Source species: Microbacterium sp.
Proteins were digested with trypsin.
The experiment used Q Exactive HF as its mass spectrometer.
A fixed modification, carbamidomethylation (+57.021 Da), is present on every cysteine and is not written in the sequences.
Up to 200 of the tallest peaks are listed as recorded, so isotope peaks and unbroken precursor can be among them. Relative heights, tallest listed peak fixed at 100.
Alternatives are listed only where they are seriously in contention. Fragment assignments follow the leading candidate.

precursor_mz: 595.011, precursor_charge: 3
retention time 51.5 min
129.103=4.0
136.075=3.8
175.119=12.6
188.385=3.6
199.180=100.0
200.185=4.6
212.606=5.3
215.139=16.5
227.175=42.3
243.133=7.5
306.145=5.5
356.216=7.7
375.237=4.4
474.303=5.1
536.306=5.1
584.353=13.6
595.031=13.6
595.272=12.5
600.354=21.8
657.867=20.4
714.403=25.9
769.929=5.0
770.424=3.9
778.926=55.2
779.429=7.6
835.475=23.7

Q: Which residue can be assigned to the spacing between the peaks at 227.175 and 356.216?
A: Taking the difference yields 129.041, in agreement with glutamate (E), residue mass 129.043.

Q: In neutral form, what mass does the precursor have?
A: From (m/z − 1.00728) × 3 we get 1782.011 Da.

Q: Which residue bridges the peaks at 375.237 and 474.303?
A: Taking the difference yields 99.066, in agreement with valine (V), residue mass 99.068.

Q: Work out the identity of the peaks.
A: 175.119 [y1], 375.237 [y3], 474.303 [y4], 536.306 [y9++], 600.354 [y10++], 657.867 [y11++], 714.403 [y12++], 778.926 [y13++], 835.475 [y14++], 227.175 [b2], 356.216 [b3], 769.929 [y13-H2O++], 199.180 [a2], 215.139 [int LE-CO], 243.133 [int LE], 200.185 [a2 isotope], 770.424 [y13-H2O++ isotope], 779.429 [y13++ isotope]

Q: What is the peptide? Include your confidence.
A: ILELDKNRNNVVLSR (99%)

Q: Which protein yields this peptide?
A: Small ribosomal subunit protein bS1 (rpsA, A0A147FBD4, Microbacterium testaceum), residues 175 to 189; it is shared, with other genes numbering 2.

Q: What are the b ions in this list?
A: b2 and b3.